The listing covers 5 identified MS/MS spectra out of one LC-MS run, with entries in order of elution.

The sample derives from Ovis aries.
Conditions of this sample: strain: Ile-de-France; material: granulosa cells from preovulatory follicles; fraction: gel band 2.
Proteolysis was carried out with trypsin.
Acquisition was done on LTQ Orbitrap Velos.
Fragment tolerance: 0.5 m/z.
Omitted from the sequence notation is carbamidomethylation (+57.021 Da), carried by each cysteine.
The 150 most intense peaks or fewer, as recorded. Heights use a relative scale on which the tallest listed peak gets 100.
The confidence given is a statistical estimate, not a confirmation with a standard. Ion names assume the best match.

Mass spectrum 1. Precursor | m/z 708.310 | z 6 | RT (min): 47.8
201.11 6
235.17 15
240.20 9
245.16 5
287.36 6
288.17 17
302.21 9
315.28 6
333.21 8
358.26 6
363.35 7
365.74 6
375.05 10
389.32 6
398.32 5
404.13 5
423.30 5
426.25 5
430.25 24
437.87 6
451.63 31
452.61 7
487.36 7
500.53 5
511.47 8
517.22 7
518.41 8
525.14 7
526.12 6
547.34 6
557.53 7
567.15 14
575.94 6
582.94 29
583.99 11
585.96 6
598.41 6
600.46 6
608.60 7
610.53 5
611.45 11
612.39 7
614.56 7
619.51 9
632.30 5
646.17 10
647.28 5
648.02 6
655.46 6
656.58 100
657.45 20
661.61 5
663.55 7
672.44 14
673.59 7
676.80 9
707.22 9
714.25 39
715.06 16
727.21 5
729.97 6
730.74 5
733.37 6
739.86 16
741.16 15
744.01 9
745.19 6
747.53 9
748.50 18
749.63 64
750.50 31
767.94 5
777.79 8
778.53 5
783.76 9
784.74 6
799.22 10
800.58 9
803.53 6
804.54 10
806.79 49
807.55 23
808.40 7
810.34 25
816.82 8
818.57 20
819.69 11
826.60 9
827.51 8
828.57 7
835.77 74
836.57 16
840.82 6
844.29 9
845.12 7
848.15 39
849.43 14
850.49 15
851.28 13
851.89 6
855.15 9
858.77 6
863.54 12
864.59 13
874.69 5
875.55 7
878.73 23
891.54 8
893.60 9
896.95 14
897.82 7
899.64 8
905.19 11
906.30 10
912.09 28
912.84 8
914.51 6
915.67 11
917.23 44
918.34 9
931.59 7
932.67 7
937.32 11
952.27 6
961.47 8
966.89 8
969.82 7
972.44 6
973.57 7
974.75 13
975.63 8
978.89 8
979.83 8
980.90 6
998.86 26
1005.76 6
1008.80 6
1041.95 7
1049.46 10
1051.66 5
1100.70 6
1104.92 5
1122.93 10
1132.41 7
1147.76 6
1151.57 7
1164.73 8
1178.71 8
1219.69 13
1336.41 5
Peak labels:
- 611.45: y5
- 748.50: y6 +H
- 863.54: y7 +D
- 1049.46: y8 +W
- 582.94: y9 2+ +D
- 656.58: y10 2+ +F
- 749.63: y12 2+ +AD
- 806.79: y13 2+ +D
- 835.77: y14 2+ +G
- 201.11: b2 +TV
- 302.21: b3 +T
- 487.36: b5 +NA
- 810.34: b8 +EGH
- 849.43: b16 2+
Peptide: TVTNAEGHTETTKEVVKSEDGSDCGDADFDWDHTFSTR
ID confidence: high

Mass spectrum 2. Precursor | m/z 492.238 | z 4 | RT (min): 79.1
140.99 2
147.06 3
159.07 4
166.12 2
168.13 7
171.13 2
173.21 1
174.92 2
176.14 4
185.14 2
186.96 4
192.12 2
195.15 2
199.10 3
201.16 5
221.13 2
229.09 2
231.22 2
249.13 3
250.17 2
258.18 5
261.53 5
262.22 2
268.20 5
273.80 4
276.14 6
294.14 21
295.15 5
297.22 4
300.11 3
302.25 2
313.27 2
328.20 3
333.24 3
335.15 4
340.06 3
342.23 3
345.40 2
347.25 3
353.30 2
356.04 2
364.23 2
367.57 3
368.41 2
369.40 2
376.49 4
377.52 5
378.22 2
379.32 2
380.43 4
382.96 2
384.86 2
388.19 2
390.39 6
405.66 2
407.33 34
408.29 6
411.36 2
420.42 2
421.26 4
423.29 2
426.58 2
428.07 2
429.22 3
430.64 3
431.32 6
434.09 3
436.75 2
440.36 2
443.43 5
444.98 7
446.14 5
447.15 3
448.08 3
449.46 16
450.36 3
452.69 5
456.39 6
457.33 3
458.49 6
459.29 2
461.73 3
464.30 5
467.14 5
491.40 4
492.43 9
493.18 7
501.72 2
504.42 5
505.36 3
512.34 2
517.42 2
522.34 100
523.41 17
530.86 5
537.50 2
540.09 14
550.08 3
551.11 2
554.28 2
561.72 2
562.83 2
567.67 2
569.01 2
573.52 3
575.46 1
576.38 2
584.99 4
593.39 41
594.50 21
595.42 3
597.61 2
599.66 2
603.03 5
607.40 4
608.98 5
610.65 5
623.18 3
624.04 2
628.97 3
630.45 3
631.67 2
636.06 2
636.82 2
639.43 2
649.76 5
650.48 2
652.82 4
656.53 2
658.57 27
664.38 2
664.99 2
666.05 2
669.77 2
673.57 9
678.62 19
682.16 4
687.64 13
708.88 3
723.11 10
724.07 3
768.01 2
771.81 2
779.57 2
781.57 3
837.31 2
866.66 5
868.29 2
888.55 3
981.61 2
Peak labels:
- 147.06: y1 +K
- 294.14: y2 +F
- 407.33: y3 +L
- 522.34: y4 +D
- 593.39: y5 +A
- 540.09: y9 2+
- 249.13: b2 +FT
- 888.55: b7
- 687.64: b11 2+
- 723.11: b12 2+ +A
- 678.62: b11-H2O 2+
- 159.07: imm W
- 408.29: y3 isotope
- 523.41: y4 isotope
Peptide: FTAHFFHPDSWADLFK
ID confidence: high

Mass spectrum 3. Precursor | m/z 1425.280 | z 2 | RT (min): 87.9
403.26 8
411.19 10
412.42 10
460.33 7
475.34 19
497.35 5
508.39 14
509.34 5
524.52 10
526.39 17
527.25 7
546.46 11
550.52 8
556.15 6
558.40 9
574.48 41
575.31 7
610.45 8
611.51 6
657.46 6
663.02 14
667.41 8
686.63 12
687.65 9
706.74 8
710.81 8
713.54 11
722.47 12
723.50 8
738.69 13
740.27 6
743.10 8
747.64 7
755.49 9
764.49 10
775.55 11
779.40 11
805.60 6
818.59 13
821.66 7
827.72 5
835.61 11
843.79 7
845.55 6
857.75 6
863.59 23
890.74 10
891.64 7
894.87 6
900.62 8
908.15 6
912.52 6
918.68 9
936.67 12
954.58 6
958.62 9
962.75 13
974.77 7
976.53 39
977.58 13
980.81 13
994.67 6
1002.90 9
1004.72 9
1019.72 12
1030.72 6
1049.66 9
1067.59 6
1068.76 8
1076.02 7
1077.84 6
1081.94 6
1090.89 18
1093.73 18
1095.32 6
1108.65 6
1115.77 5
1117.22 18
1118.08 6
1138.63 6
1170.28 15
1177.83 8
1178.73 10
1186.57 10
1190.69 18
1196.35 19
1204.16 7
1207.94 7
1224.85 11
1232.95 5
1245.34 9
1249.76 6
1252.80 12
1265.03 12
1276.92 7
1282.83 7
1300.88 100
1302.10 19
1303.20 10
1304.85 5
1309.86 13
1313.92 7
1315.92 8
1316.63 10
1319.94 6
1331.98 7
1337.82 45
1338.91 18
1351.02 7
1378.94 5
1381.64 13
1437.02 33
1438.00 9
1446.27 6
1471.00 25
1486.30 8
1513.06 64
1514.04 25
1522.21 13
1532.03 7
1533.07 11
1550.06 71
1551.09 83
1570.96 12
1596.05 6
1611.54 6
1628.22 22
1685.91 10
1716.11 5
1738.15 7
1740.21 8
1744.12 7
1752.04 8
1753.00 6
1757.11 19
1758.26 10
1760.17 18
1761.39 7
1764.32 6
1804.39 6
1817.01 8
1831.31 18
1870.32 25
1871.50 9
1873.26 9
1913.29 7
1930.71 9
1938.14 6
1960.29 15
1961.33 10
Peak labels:
- 460.33: y4
- 775.55: y7 +ITT
- 890.74: y8 +D
- 1019.72: y9 +E
- 1090.89: y10 +A
- 1300.88: y12 +PL
- 1513.06: y14 +VL
- 1628.22: y15 +D
- 1757.11: y16 +E
- 1870.32: y17 +L
- 1316.63: y24 2+
- 475.34: b4
- 574.48: b5 +V
- 843.79: b8 +PTA
- 980.81: b9 +H
- 1093.73: b10 +L
- 1337.82: b12 +ED
- 1437.02: b13 +V
- 1550.06: b14 +L
- 1760.17: b16 +PL
- 1831.31: b17 +A
- 1960.29: b18 +E
- 1282.83: y12-H2O
- 755.49: b7-NH3
- 962.75: b9-H2O
- 1319.94: b12-H2O
- 1532.03: b14-H2O
- 1533.07: b14-NH3
- 546.46: a5
- 1309.86: a12
- 575.31: b5 isotope
- 891.64: y8 isotope
- 1338.91: b12 isotope
- 1438.00: b13 isotope
- 1514.04: y14 isotope
- 1551.09: b14 isotope
- 1758.26: y16 isotope
- 1871.50: y17 isotope
- 1961.33: b18 isotope
Peptide: FAQKVPTAHLEDVLPLAEDITTILSK
ID confidence: high

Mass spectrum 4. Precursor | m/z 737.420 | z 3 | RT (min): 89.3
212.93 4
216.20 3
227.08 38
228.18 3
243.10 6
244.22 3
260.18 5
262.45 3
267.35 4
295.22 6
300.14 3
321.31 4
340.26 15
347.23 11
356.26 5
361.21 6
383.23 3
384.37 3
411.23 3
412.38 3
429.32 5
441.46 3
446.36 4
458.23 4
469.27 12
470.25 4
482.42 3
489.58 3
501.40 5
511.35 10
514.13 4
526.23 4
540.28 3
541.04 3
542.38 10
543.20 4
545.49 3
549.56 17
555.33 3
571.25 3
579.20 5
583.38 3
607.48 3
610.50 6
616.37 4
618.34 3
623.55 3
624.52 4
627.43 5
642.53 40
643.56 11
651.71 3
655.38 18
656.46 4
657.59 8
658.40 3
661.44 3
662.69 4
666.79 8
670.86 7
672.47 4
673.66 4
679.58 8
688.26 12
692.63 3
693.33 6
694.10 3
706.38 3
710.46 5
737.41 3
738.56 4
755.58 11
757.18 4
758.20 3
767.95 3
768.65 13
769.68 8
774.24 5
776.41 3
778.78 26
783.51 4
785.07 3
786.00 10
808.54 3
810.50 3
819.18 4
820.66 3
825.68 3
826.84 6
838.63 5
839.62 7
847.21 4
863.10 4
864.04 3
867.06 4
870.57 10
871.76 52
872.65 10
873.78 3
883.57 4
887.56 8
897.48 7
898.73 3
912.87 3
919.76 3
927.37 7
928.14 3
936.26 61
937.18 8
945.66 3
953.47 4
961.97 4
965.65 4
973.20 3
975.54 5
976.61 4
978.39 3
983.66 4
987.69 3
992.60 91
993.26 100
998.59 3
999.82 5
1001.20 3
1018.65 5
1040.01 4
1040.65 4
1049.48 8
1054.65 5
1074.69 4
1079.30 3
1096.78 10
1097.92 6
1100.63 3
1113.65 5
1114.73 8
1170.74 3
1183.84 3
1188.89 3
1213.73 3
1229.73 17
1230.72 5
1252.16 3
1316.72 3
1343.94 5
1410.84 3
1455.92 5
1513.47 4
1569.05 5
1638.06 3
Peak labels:
- 260.18: y2 +KL
- 347.23: y3 +S
- 446.36: y4 +V
- 642.53: y6 +PV
- 755.58: y7 +L
- 870.57: y8 +D
- 549.56: y10 2+ +AR
- 657.59: y12 2+ +TD
- 778.78: y14 2+ +LE
- 871.76: y15 2+ +W
- 936.26: y16 2+ +E
- 992.60: y17 2+ +I
- 1049.48: y18 2+ +L
- 227.08: b2 +IL
- 340.26: b3 +I
- 469.27: b4 +E
- 655.38: b5 +W
- 897.48: b7 +LE
- 998.59: b8 +T
- 1113.65: b9 +D
- 670.86: b11 2+ +AR
- 470.25: b4 isotope
- 643.56: y6 isotope
- 656.46: b5 isotope
Peptide: ILIEWLETDARDLPVVSKL
ID confidence: high

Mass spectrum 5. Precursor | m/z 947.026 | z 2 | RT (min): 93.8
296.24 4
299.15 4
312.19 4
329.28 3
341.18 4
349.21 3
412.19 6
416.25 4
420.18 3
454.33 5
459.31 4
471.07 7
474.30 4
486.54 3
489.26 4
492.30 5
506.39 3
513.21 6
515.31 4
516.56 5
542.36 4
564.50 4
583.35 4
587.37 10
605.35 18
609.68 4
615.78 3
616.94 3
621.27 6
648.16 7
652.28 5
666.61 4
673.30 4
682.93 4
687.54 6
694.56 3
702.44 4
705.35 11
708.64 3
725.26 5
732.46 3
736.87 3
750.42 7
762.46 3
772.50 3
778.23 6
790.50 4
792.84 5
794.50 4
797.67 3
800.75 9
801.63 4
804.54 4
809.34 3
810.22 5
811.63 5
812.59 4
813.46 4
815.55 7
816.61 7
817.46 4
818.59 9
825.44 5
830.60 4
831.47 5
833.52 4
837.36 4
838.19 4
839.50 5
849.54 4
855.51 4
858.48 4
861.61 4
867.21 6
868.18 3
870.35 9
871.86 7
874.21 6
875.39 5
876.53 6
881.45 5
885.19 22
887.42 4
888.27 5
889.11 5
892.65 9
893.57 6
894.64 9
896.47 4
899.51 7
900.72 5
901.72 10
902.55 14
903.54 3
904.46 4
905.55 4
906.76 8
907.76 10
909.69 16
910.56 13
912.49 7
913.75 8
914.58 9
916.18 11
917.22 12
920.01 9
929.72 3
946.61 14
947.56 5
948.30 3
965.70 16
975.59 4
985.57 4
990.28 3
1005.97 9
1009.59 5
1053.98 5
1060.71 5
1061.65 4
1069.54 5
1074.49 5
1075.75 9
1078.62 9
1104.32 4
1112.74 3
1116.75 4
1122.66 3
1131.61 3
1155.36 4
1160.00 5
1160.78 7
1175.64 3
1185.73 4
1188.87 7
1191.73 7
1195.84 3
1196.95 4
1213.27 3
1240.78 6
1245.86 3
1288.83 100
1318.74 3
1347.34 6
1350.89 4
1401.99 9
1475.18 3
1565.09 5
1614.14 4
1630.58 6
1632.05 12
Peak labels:
- 349.21: y3 +SSR
- 705.35: y6 +DQL
- 818.59: y7 +I
- 965.70: y8 +F
- 1078.62: y9 +L
- 1191.73: y10 +I
- 1288.83: y11 +P
- 1401.99: y12 +L
- 1565.09: y13 +Y
- 329.28: b3 +TVQ
- 492.30: b4 +Y
- 605.35: b5 +L
- 702.44: b6 +P
- 815.55: b7 +I
- 1075.75: b9 +LF
- 1188.87: b10 +I
- 1632.05: b14
- 1060.71: y9-H2O
- 312.19: b3-NH3
- 587.37: b5-H2O
- 797.67: b7-H2O
Peptide: TVQYLPILFIDQLSSR
ID confidence: high